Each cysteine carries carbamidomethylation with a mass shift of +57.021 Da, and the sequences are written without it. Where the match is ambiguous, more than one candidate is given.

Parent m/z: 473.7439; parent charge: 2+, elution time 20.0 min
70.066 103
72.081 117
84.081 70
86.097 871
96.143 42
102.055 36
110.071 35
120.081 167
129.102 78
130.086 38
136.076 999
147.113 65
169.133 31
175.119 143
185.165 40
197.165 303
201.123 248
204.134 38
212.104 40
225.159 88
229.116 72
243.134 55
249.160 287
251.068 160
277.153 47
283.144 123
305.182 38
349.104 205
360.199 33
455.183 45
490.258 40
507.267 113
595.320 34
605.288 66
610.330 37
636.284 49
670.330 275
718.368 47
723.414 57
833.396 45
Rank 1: LYYFNAR
Certainty: 98%
Mods: none | Chemical formula: C46H63N11O11 | Calculated monoisotopic mass: 945.4709 Da | Error: +2.5 ppm | Intensity explained: 55% | Backbone bonds with an ion: 5 of 6 | Measured neutral mass: 945.473 Da
Marked peaks: 175.119 = y(1); 360.199 = y(3); 507.267 = y(4); 670.330 = y(5); 833.396 = y(6); 277.153 = b(2); 249.160 = a(2); 86.097 = immonium L/I; 120.081 = immonium F; 136.076 = immonium Y

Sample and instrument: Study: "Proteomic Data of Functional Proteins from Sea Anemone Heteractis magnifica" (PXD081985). Recorded for this sample: organism: Heteractis magnifica; material: tentacle tissue. The protease here was trypsin. Mass spectrometer Q Exactive, fragmentation HCD.